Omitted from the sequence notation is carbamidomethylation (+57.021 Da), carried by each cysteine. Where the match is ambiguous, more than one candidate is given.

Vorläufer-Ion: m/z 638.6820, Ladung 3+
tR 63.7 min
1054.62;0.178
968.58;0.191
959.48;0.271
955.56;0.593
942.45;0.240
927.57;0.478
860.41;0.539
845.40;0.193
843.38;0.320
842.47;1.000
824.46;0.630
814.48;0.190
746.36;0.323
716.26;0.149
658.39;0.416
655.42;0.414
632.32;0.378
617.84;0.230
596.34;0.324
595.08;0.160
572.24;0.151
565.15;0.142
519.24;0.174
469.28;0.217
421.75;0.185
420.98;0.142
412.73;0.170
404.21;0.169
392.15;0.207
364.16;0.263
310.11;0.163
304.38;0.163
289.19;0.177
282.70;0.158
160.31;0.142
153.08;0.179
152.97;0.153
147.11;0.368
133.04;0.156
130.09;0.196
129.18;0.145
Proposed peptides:
- LLRSTSPSIVNNIDDAAK | 99%
Mods: none; Formula: C81H140N24O29; Mass error: +1.2 ppm; Bonds covered: 10 of 17; Source protein: Uncharacterized protein LOC113505527 isoform X1 (LOC113505527, A0A7E5WTF1); Location: 25-42; Taxon: Trichoplusia ni; Precursor neutral mass: 1913.024 Da; Order not fixed by the main ion series: L1-S6, P7-S8
Assigned peaks: y1+ at 147.11 | y3+ at 289.19 | y4+ at 404.21 | y5+ at 519.24 | y6+ at 632.32 | y7+ at 746.36 | y8+ at 860.41 | y9+ at 959.48 | b6+ at 658.39 | b8+ at 842.47 | b8++ at 421.75 | b9+ at 955.56 | b10+ at 1054.62 | y1-NH3+ at 130.09 | y8-NH3+ at 843.38 | y9-NH3+ at 942.45 | b8-H2O+ at 824.46 | b8-H2O++ at 412.73 | b9-H2O++ at 469.28 | a8+ at 814.48 | a9+ at 927.57

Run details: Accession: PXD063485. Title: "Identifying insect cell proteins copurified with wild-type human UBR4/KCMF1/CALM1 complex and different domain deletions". The sample was prepared from Trichoplusia ni. Sample details: strain: High Five cells; material: purified recombinant human UBR4/KCMF1/CALM1 complex with copurified insect proteins; extract: HisTrap affinity and size-exclusion purification. The peptides come from proteins digested with trypsin. Precursors were fragmented using HCD; instrument: Orbitrap Exploris 480.